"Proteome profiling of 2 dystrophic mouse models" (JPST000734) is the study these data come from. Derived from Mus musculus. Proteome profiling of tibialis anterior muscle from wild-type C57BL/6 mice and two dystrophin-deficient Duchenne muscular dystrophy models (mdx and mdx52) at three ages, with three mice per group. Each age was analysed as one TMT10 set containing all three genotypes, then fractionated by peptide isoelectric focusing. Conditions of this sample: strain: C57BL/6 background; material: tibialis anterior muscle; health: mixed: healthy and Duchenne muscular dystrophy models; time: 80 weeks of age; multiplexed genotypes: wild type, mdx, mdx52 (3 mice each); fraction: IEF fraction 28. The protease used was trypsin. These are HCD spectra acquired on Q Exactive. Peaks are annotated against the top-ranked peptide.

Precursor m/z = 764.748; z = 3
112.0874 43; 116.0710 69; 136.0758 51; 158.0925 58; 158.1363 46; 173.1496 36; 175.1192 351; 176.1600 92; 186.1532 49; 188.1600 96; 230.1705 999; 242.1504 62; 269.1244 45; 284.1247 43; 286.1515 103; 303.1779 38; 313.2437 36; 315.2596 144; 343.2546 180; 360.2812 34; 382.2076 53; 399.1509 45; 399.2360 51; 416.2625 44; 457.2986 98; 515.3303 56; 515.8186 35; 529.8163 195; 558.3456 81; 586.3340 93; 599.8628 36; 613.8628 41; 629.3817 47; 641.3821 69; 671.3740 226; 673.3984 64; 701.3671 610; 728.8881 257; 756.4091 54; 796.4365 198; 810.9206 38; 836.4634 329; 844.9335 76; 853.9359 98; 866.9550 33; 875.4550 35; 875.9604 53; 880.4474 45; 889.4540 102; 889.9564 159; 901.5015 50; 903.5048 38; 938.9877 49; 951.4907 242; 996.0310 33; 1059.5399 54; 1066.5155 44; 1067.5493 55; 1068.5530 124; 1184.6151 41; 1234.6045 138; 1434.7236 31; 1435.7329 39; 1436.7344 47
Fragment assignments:
ion	m/z
y1	175.12
y2	303.18
y3	416.26
y4	515.33
y6	673.40
y7	836.46
y8	951.49
y9	1066.52
y11	1234.60
y12^2+	796.44
b1	343.25
b2	457.30
b3	586.33
b4	701.37
b5^2+	529.82
b7^2+	613.86
b8^2+	671.37
b9^2+	728.89
b11^2+	853.94
b12^2+	889.45
b13^2+	938.99
y1-NH3	158.09
y2-NH3	286.15
y3-NH3	399.24
b11-H2O^2+	844.93
b12-H2O^2+	880.45
a1	315.26
a3	558.35
internal-LQ	242.15
internal-PAD	284.12
internal-PADD	399.15
internal-DK(+229.16)PA	641.38
immonium R-NH3	112.09
immonium Y	136.08
cleaved tag	230.17
b12^2+ isotope	889.96
Assignment: (+229.16)-LNEDK(+229.16)PADDYSAVLQR [99%]
Modifications: a TMT 6/10/11-plex tag on the N-terminus and a TMT 6/10/11-plex tag on K5
Molecular formula: C94[13C]8H164N24[15N]2O33
Calculated monoisotopic mass: 2291.2163 Da
Share of listed intensity explained: 80%
Protein's organism: Mus musculus
Measured neutral mass: 2291.222 Da
Order not fixed by the main ion series: P6-A7